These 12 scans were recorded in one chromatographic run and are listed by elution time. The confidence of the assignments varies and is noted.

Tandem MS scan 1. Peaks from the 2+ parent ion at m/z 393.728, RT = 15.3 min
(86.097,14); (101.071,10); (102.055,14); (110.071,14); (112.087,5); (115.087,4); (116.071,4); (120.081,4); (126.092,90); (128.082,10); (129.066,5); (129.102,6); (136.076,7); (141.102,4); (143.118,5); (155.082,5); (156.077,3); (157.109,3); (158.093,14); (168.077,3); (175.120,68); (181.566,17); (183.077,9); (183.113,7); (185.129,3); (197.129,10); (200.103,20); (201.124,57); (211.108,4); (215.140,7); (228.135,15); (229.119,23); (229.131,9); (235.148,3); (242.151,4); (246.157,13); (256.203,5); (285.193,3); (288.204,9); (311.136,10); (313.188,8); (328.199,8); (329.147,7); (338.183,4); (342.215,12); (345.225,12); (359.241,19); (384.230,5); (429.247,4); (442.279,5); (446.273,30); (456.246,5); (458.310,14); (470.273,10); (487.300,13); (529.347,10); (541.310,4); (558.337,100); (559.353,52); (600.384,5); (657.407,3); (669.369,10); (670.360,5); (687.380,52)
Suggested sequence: VEAQLAR (98%)
Ion assignments: 86.097 -> L/I immonium; 101.071 -> Q immonium; 102.055 -> E immonium; 112.087 -> R-NH3 immonium; 157.109 -> y1-H2O; 158.093 -> y1-NH3; 175.120 -> y1; 185.129 -> internal LA; 200.103 -> internal AQ; 201.124 -> a2; 211.108 -> b2-H2O; 229.119 -> b2; 229.131 -> y2-NH3; 242.151 -> internal QL; 246.157 -> y2; 311.136 -> internal EAQ-H2O; 313.188 -> internal AQL; 329.147 -> internal EAQ; 342.215 -> y3-NH3; 359.241 -> y3; 470.273 -> y4-NH3; 487.300 -> y4; 541.310 -> y5-NH3; 558.337 -> y5; 669.369 -> y6-H2O; 670.360 -> y6-NH3; 687.380 -> y6

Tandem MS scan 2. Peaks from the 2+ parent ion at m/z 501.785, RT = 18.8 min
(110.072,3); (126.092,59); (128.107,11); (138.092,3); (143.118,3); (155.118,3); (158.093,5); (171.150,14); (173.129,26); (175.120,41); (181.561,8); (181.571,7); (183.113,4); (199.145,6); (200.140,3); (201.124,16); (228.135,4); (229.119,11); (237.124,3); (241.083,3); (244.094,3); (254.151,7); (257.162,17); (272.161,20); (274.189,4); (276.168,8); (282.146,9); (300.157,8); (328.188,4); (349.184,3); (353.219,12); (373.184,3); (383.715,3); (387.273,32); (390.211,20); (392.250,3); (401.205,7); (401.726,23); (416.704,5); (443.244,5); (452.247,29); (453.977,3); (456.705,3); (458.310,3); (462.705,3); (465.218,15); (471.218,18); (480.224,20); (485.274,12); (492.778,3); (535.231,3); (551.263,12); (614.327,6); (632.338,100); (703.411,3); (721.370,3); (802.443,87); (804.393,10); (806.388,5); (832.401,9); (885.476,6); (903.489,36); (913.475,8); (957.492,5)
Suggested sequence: VTK[+42.0106]EINTR (95%)
Ion assignments: 126.092 -> K(ac)-NH3 immonium; 143.118 -> K(ac) immonium; 158.093 -> y1-NH3; 173.129 -> a2; 175.120 -> y1; 183.113 -> b2-H2O; 200.140 -> internal IN-CO; 201.124 -> b2; 228.135 -> internal IN; 254.151 -> internal TK[+42.0106]-H2O; 272.161 -> internal TK[+42.0106]; 276.168 -> y2; 282.146 -> internal K[+42.0106]E-H2O; 300.157 -> internal K[+42.0106]E; 353.219 -> b3-H2O; 373.184 -> y3-NH3; 390.211 -> y3; 401.205 -> internal TK[+42.0106]E; 401.726 -> y6++; 443.244 -> y7-H2O++; 452.247 -> y7++; 492.778 -> prec-H2O++; 614.327 -> y5-H2O; 632.338 -> y5; 802.443 -> y6; 885.476 -> y7-H2O; 903.489 -> y7

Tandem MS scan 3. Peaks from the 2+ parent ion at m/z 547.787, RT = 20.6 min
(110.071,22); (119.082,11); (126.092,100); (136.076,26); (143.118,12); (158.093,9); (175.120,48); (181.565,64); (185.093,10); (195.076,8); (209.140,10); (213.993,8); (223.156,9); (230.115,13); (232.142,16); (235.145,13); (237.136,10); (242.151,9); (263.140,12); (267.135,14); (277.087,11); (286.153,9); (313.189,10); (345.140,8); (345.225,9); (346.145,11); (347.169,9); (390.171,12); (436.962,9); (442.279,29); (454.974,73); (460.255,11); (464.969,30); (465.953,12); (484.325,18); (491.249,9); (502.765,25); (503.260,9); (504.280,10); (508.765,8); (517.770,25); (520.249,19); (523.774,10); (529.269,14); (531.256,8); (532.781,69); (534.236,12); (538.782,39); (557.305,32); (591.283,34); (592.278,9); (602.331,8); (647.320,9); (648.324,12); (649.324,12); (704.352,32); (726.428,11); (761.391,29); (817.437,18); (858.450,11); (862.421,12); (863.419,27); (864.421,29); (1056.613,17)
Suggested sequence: YGIK[+42.0106]ASSGGGR (45%); other (55%)
Ion assignments: 126.092 -> K(ac)-NH3 immonium; 136.076 -> Y immonium; 143.118 -> K(ac) immonium; 158.093 -> y1-NH3; 175.120 -> y1; 232.142 -> y2; 504.280 -> b4; 520.249 -> y6; 538.782 -> prec-H2O++; 557.305 -> b5-H2O; 591.283 -> y7; 761.391 -> y8; 863.419 -> b9; 864.421 -> b9 iso1

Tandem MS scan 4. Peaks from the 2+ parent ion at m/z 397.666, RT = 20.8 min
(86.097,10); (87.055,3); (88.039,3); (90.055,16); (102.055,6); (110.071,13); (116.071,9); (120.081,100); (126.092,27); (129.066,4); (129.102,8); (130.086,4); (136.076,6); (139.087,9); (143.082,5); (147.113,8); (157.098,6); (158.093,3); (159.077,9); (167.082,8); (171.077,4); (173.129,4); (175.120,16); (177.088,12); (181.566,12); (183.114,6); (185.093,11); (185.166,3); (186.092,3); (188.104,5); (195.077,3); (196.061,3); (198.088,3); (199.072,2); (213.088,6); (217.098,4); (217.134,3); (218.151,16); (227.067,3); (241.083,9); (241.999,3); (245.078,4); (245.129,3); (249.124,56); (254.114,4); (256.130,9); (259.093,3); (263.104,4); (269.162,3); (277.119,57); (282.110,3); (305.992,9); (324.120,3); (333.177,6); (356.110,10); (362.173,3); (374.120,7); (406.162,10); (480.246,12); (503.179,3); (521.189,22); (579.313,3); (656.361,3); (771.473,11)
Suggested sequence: FEEDPSA (70%); other (30%)
Ion assignments: 88.039 -> D immonium; 90.055 -> y1; 102.055 -> E immonium; 120.081 -> F immonium; 157.098 -> internal PS-CO; 159.077 -> y2-H2O; 167.082 -> internal PS-H2O; 177.088 -> y2; 185.093 -> internal PS; 213.088 -> internal DP; 227.067 -> internal ED-H2O; 241.083 -> internal EE-H2O; 245.078 -> internal ED; 249.124 -> a2; 256.130 -> y3-H2O; 259.093 -> internal EE; 277.119 -> b2; 356.110 -> internal EED-H2O; 374.120 -> internal EED; 406.162 -> b3; 503.179 -> b4-H2O; 521.189 -> b4

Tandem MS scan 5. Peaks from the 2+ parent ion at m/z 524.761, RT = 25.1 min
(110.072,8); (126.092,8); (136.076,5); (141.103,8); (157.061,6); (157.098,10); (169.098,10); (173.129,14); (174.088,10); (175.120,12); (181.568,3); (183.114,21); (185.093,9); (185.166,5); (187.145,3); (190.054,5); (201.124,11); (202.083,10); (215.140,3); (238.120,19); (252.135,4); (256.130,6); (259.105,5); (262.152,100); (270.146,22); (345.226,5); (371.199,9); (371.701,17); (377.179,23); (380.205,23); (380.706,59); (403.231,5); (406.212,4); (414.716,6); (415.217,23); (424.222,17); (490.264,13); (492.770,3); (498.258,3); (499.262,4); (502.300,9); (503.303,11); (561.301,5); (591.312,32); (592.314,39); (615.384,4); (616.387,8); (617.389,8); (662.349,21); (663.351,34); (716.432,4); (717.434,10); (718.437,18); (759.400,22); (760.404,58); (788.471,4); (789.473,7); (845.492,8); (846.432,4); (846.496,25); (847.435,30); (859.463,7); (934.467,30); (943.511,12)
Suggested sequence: [+42.0106]-M[+15.9949]QK[+42.0106]TDGIR (35%); other (65%)
Ion assignments: 126.092 -> K(ac)-NH3 immonium; 175.120 -> y1; 190.054 -> b1; 345.226 -> y3; 424.222 -> b3-CH4SO; 561.301 -> y5; 859.463 -> y7
Further peaks fit a co-eluting peptide: NSGATIVVER (2+), giving 202.083 -> b2; 259.105 -> b3; 403.231 -> y3; 502.300 -> y4; 615.384 -> y5; 716.432 -> y6

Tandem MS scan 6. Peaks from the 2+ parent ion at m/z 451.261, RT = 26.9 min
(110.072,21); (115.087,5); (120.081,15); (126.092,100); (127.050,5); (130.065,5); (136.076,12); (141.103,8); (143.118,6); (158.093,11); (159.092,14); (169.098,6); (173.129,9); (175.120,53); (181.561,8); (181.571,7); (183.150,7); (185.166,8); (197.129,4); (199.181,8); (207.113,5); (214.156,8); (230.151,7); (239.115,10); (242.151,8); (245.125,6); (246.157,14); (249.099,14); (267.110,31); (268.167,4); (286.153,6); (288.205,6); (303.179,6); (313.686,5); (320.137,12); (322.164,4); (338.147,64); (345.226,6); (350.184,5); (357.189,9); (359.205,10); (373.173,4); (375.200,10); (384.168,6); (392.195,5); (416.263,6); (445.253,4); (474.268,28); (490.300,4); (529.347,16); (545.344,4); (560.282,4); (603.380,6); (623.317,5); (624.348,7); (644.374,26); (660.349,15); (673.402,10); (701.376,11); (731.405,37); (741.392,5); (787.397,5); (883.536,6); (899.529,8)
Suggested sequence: K[+42.0106]SDLLQR (90%)
Ion assignments: 126.092 -> K(ac)-NH3 immonium; 143.118 -> a1; 158.093 -> y1-NH3; 175.120 -> y1; 230.151 -> a2; 286.153 -> y2-NH3; 303.179 -> y2; 313.686 -> y5-H2O++; 373.173 -> b3; 416.263 -> y3; 529.347 -> y4; 644.374 -> y5; 731.405 -> y6

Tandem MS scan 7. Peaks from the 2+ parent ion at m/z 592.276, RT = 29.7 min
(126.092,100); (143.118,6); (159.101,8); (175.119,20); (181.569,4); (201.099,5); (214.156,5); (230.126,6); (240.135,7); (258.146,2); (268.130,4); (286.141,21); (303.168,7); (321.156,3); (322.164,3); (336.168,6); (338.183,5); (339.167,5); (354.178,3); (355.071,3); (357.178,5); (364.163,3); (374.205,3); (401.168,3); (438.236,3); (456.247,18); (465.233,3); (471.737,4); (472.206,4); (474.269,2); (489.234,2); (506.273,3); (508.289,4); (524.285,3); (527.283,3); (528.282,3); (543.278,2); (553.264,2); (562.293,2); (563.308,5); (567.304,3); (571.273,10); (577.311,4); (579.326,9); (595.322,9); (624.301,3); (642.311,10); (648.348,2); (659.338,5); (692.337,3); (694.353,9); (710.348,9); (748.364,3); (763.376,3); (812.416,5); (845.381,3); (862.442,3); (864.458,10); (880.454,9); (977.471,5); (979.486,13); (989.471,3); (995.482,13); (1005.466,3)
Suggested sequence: K[+42.0106]DVDAAYM[+15.9949]GR (30%); EDVEDASVYR selected as M+1 (5%); other (65%)
The evidence is split between these peptides.
Ion assignments (best match): 126.092 -> K(ac)-NH3 immonium; 143.118 -> a1; 175.119 -> y1; 258.146 -> a2; 268.130 -> b2-H2O; 286.141 -> b2; 543.278 -> a5; 553.264 -> b5-H2O; 571.273 -> b5; 624.301 -> b6-H2O; 642.311 -> b6

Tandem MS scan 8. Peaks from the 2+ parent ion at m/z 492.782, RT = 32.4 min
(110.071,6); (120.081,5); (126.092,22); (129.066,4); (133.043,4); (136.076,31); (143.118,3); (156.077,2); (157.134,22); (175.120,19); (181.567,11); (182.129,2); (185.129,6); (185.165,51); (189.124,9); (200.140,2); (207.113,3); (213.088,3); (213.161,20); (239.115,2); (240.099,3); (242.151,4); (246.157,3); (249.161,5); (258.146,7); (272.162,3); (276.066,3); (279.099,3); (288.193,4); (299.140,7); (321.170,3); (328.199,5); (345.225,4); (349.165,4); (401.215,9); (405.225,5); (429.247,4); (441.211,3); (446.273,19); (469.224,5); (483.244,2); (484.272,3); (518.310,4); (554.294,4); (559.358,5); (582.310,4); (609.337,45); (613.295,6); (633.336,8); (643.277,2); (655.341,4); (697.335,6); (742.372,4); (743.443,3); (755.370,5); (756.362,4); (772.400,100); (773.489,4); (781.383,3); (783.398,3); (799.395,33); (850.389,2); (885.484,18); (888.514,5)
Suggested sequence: VLYYTK[+42.0106]R (98%)
Ion assignments: 126.092 -> K(ac)-NH3 immonium; 136.076 -> Y immonium; 143.118 -> K(ac) immonium; 175.120 -> y1; 185.165 -> a2; 213.161 -> b2; 272.162 -> internal TK[+42.0106]; 328.199 -> y2-NH3; 345.225 -> y2; 429.247 -> y3-NH3; 446.273 -> y3; 484.272 -> prec-NH3++; 609.337 -> y4; 755.370 -> y5-NH3; 772.400 -> y5; 885.484 -> y6

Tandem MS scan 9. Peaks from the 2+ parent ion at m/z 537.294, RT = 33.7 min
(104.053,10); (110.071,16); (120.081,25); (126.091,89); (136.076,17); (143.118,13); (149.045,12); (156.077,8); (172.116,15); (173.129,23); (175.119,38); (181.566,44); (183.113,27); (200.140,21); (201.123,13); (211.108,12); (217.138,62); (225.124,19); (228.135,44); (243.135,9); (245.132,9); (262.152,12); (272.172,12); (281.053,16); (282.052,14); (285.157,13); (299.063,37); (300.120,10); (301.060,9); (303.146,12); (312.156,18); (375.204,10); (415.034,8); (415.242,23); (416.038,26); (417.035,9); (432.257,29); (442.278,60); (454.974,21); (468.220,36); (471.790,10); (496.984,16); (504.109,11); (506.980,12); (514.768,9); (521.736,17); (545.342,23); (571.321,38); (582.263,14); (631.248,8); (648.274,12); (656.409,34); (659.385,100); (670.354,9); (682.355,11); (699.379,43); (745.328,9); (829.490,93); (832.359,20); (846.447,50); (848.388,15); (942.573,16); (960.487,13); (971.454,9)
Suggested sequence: LNFQEPK[+42.0106]R (98%)
Ion assignments: 120.081 -> F immonium; 126.091 -> K(ac)-NH3 immonium; 143.118 -> K(ac) immonium; 175.119 -> y1; 200.140 -> a2; 211.108 -> b2-NH3; 228.135 -> b2; 375.204 -> b3; 442.278 -> y3; 571.321 -> y4; 682.355 -> y5-NH3; 699.379 -> y5; 846.447 -> y6; 960.487 -> y7

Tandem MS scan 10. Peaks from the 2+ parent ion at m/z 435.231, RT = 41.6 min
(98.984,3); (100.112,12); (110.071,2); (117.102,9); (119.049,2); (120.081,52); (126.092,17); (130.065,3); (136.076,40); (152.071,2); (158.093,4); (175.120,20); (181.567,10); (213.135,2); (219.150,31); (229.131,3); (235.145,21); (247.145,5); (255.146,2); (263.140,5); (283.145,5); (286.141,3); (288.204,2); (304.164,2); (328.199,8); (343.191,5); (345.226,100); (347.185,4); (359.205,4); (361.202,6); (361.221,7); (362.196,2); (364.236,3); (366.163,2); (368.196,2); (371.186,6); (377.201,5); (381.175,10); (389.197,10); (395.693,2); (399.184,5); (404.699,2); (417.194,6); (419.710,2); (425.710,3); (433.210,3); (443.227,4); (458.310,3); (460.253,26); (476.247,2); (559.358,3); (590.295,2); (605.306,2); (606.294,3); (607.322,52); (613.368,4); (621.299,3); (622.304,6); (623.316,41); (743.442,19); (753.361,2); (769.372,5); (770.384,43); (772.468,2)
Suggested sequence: VYFSTPR (65%); other (35%)
Ion assignments: 120.081 -> F immonium; 136.076 -> Y immonium; 158.093 -> y1-NH3; 175.120 -> y1; 235.145 -> a2; 255.146 -> y2-NH3; 263.140 -> b2; 286.141 -> internal STP; 304.164 -> y5++; 433.210 -> internal FSTP; 443.227 -> y4-NH3; 460.253 -> y4; 590.295 -> y5-NH3; 607.322 -> y5; 753.361 -> y6-NH3; 770.384 -> y6

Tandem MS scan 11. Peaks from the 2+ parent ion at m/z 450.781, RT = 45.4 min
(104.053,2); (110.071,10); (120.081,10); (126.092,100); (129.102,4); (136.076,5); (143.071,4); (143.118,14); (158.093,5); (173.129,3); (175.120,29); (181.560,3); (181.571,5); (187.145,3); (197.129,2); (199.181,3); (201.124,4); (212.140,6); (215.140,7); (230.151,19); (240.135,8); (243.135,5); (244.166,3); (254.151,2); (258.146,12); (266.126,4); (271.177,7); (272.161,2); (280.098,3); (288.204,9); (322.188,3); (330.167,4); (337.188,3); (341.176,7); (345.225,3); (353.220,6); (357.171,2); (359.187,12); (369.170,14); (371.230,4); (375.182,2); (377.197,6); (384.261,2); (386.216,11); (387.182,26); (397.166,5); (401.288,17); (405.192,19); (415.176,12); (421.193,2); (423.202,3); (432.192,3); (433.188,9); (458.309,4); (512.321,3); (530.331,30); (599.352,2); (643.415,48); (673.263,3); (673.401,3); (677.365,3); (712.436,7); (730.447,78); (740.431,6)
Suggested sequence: K[+42.0106]SLLIER (65%); other (35%)
Ion assignments: 126.092 -> K(ac)-NH3 immonium; 143.118 -> a1; 158.093 -> y1-NH3; 173.129 -> internal SL-CO; 175.120 -> y1; 201.124 -> internal SL; 215.140 -> internal IE-CO; 230.151 -> a2; 240.135 -> b2-H2O; 243.135 -> internal IE; 258.146 -> b2; 353.220 -> b3-H2O; 371.230 -> b3; 512.321 -> y4-H2O; 530.331 -> y4; 643.415 -> y5; 712.436 -> y6-H2O; 730.447 -> y6

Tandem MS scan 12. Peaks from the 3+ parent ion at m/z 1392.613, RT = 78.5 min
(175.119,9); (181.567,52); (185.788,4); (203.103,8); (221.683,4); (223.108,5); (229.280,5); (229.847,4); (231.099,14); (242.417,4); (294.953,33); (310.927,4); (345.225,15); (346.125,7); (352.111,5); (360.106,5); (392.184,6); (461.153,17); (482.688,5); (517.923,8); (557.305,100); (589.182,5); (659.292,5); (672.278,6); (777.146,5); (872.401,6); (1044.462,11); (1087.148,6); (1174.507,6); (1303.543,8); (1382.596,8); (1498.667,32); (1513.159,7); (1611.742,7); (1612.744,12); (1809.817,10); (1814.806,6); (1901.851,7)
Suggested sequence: TEDDVSYLDIYVYDDGAGFHSSDIPVEEGDEADPDVAR (90%)
Ion assignments: 175.119 -> y1; 203.103 -> a2; 231.099 -> b2; 345.225 -> y3; 346.125 -> b3; 360.106 -> internal EDD; 392.184 -> internal YLD; 461.153 -> b4; 557.305 -> y5; 1044.462 -> y10; 1498.667 -> y14; 1513.159 -> y28++; 1611.742 -> y15; 1612.744 -> y15 iso1

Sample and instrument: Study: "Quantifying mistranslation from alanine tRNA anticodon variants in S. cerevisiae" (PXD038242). Organism: Saccharomyces cerevisiae. The study measures how much alanine is wrongly incorporated into yeast proteins when cells express one of 57 alanine tRNAs with altered anticodons. Each strain carries a single-copy plasmid with one tRNA variant under doxycycline induction, and the proteome is analysed by LC-MS/MS to detect substitutions of the codon-specified amino acid by alanine. Experimental condition: material: cells; medium: medium lacking leucine and uracil. Digestion protease: trypsin. MS/MS on Orbitrap Eclipse, fragmentation by HCD.